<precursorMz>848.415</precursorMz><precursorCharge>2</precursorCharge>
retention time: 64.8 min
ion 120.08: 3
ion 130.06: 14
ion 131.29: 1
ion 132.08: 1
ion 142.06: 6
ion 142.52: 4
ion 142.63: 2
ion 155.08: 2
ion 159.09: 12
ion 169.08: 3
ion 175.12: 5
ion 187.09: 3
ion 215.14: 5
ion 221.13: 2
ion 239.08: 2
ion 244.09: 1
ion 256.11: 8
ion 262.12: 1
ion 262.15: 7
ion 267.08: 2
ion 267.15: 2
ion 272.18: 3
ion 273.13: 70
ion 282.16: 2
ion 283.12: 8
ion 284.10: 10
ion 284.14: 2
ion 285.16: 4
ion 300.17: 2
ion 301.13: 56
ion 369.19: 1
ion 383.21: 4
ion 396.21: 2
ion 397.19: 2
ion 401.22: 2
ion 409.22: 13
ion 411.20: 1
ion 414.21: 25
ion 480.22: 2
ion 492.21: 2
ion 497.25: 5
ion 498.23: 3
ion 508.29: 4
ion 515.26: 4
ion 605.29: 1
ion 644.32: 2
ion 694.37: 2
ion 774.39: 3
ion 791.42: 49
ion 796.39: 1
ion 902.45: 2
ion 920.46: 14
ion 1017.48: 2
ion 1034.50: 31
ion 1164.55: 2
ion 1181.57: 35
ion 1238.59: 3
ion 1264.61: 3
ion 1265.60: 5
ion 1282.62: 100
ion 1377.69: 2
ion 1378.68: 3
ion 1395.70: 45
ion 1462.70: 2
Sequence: NWITFNEPWVFSR, probability 99%
Mods: none
Chemical formula: C82H110N20O20
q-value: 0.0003
Precursor neutral mass: 1694.815 Da
Stretches of unproven order: N1-W2
Interpreted peaks:
1282.62,y10
273.13,a2
301.13,b2
791.42,y6
1395.70,y11
1181.57,y9
1034.50,y8
414.21,b3
920.46,y7
409.22,y3
159.09,Imm-W
284.10,b2-NH3
283.12,b2-H2O
262.15,y2
175.12,y1
497.25,b4-H2O
1265.60,y10-NH3
215.14,internal IT
515.26,b4
508.29,y4
383.21,internal PWV
272.18,internal WI-CO
774.39,y6-NH3
1378.68,y11-NH3
1264.61,y10-H2O
120.08,Imm-F
498.23,b4-NH3
1017.48,y8-NH3
492.21,internal TFNE
902.45,y7-H2O
694.37,y5
397.19,b3-NH3
1377.69,y11-H2O
1164.55,y9-NH3
644.32,b5-H2O
401.22,internal WIT
284.14,internal PW
300.17,internal WI
244.09,internal NE
262.12,internal FN

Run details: Sample conditions: organism: Brassica napus; material: rapeseed protein isolate; extract: alkaline extraction, acid precipitation, soluble at pH 7.2, ultrafiltration 3 kDa. Digest: trypsin. For these measurements the instrument was Orbitrap Exploris 480 and fragmentation was done by HCD.